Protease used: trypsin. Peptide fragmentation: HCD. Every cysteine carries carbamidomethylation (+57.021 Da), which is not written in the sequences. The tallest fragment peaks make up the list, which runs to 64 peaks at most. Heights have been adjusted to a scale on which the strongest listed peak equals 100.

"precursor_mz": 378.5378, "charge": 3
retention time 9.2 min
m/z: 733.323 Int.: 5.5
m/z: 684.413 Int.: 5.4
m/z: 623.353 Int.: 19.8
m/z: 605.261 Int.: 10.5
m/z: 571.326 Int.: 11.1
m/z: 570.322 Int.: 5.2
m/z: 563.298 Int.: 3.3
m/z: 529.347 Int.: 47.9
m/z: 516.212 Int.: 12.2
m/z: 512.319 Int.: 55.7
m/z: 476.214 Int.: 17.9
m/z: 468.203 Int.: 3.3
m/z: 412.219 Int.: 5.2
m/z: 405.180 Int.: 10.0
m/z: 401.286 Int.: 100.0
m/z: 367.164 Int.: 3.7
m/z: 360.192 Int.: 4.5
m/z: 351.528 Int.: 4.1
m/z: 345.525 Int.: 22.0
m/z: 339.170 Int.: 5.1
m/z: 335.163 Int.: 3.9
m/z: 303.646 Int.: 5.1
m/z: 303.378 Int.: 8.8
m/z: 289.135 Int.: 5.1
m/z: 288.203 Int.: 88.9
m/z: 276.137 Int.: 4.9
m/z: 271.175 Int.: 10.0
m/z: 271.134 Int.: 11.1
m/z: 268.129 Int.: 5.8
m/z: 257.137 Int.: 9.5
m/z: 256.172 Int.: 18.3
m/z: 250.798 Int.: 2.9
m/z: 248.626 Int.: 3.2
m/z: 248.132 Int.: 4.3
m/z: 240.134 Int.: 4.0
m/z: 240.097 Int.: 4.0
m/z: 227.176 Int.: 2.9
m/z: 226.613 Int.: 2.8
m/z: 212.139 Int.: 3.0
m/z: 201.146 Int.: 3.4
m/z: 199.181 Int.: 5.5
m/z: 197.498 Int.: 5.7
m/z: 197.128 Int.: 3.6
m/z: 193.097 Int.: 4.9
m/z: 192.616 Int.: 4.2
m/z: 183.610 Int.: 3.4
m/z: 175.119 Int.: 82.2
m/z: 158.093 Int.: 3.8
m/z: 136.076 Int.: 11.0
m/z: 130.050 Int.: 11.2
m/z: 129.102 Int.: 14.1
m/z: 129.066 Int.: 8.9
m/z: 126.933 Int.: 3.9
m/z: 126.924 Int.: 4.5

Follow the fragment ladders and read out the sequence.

The neutral mass is 1132.592 Da for the 3+ precursor at m/z 378.5378.

y ladder, starting at 19.018 for water plus a proton, read from the C-terminus:
y1 175.119: +156.101 = R
y2 288.203: +113.084 = L/I
y3 401.286: +113.083 = L/I
y4 529.347: +128.061 = Q
Difference between MH+ and the last y ion: 604.25 = an unresolved gap

Series: b; read from: N-terminus; start: a proton (1.007):
b2 276.137: +275.130 = a gap that may be F + Q, or K + M(+15.99) (this step gives no order)
b3 405.180: +129.043 = E
b4 476.214: +71.034 = A
b5 605.261: +129.047 = E
b6 733.323: +128.062 = Q
Step from the last b ion to MH+ less water: 382.27 = an unresolved gap

Partial sequence: (275.130 Da)EAEQLLR. Each L may be isoleucine.

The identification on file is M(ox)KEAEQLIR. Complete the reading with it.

275.130 Da is M(ox)K, whose residues add up to 275.130.
Whole peptide: calculated 1132.591 Da, measured 1132.592.

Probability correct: 99%
Peak identities: [(175.119, "y1+"), (288.203, "y2+"), (401.286, "y3+"), (201.146, "y3++"), (529.347, "y4+"), (276.137, "b2+"), (405.180, "b3+"), (476.214, "b4+"), (605.261, "b5+"), (733.323, "b6+"), (367.164, "b6++"), (158.093, "y1-NH3+"), (271.175, "y2-NH3+"), (512.319, "y4-NH3+"), (212.139, "b2-CH4SO+"), (412.219, "b4-CH4SO+"), (199.181, "internal-LI-CO"), (227.176, "internal-LI")]